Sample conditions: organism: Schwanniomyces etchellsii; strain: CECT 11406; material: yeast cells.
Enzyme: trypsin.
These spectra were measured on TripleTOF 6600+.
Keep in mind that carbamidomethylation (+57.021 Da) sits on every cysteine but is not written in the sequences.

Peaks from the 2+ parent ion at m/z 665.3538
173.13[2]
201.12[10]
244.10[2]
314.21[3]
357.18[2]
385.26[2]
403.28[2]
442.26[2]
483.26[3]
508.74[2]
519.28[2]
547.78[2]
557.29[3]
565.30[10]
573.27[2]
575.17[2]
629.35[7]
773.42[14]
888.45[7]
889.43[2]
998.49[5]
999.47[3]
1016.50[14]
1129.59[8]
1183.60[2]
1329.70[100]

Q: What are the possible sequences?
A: {"SLIQDGSPEQKK": "99%"}

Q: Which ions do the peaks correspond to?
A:
m/z 201.12: b2
m/z 314.21: b3
m/z 357.18: IQD internal
m/z 442.26: b4
m/z 483.26: PEQK internal
m/z 557.29: b5
m/z 565.30: y10 2+
m/z 773.42: y7
m/z 888.45: y8
m/z 998.49: y9-H2O
m/z 999.47: y9-NH3
m/z 1016.50: y9
m/z 1129.59: y10
m/z 1183.60: b11
m/z 1329.70: precursor

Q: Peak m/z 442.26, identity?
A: m/z 442.26 is due to b4, that is, the first 4 residues (SLIQ), charge 1+.

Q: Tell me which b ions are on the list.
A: b2, b3, b4, b5 and b11.